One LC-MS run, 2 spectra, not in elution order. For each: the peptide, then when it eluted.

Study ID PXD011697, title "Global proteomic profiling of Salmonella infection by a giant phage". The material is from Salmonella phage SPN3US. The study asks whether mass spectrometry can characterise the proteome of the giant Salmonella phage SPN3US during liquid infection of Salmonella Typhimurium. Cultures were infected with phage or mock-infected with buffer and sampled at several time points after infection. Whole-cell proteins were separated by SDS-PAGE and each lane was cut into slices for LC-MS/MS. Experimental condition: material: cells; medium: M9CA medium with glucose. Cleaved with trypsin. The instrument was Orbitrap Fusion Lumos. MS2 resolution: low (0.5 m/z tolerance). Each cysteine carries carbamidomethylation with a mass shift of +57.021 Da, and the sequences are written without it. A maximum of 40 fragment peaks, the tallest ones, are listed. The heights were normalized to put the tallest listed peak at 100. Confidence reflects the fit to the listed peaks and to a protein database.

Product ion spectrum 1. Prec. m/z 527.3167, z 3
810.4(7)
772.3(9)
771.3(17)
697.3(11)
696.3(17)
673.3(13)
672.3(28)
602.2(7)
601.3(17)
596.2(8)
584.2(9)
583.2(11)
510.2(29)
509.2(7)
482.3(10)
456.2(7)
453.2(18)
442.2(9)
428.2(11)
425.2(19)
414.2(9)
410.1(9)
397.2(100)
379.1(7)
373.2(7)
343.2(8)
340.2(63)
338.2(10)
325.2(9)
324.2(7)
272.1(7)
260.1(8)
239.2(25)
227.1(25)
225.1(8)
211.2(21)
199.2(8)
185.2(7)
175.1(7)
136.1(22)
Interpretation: MQLPLILVANQALR
Posterior probability: 0.99
Runners-up: n/a
Peak identities: 175.1 y1 +R, 601.3 y5, 672.3 y6 +A, 771.3 y7 +V, 260.1 b2 +MQ, 373.2 b3 +L, 583.2 b5 +PL, 696.3 b6 +I, 453.2 b4-NH3, 673.3 y6 13C, 772.3 y7 13C
RT (min): 97.9

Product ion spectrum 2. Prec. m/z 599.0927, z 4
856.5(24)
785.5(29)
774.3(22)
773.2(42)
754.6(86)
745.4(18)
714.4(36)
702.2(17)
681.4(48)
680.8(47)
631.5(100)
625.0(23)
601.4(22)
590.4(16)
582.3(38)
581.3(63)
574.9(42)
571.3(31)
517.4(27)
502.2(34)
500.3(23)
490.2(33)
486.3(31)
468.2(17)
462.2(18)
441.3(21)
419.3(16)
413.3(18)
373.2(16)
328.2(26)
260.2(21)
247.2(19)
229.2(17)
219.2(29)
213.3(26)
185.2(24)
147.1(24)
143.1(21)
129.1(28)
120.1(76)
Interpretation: AAQGIVPKPLDATQM[Oxidation]AALVELLK
Posterior probability: 0.99
Runners-up: n/a
Peak identities: 147.1 y1 +K, 260.2 y2 +L, 373.2 y3 +L, 502.2 y4 +E, 601.4 y5 +V, 714.4 y6 +L, 785.5 y7 +A, 856.5 y8 +A, 143.1 b2 +AA, 328.2 b4 +QG, 441.3 b5 +I, 581.3 b12^2+, 129.1 y1-H2O
RT (min): 92.6